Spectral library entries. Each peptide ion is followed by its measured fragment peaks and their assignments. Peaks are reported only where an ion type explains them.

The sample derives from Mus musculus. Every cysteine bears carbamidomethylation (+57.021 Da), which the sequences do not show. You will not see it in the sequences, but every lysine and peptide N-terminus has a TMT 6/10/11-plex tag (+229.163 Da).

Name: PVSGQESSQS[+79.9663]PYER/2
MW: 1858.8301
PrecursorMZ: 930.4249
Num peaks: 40
112.09 7 imm. R-NH3
136.08 5 imm. Y
158.09 8 y1-NH3
175.12 48 y1
230.17 100 intact tag
233.13 14 int PY-CO
261.12 8 int PY
287.14 7 y2-NH3
304.16 8 y2
327.22 5 b1
390.17 7 int PYE
398.30 33 a2
426.29 36 b2
450.20 4 y3-NH3
485.33 5 a3
513.32 19 b3
547.25 15 y4-NH3
564.28 68 y4
570.35 11 b4
633.30 9 y5-H3PO4
670.41 9 a5
698.41 20 b5
761.36 5 y6-H3PO4
799.45 10 a6
827.45 24 b6
848.39 6 y7-H3PO4
881.44 17 parent-H3PO4^2
881.94 23 parent-H3PO4^2+i
886.49 5 a7
914.48 17 b7
935.42 14 y8-H3PO4
973.52 6 a8
983.50 6 b8-H2O
1001.51 10 b8
1064.47 4 y9-H3PO4
1129.57 7 b9
1198.59 9 b10-H3PO4
1249.55 8 y11-H3PO4
1336.58 12 y12-H3PO4
1435.65 5 y13-H3PO4
Chance of being right: 99%

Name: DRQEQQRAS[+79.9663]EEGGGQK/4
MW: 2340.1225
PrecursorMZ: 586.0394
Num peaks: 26
230.17 56 intact tag
244.16 13 y2-NH3^2
251.15 12 b2^2
272.67 7 y3-NH3^2
345.20 14 b1
376.28 100 y1
379.70 10 b4^2
390.88 21 b7^3
443.73 8 b5^2
487.31 28 y2-NH3
501.30 7 b2
504.34 18 y2
507.76 7 b6^2
544.33 6 y3-NH3
561.36 19 y3
561.55 71 parent-H3PO4^4
561.80 52 parent-H3PO4^4+i
577.30 18 b7-NH3^2
612.33 8 b3-NH3
612.82 14 b8-NH3^2
618.38 19 y4
675.40 37 y5
786.43 7 y6-H2O
804.45 11 y6
870.42 8 b14-H3PO4^2
934.44 7 b15-H3PO4^2
Chance of being right: 99%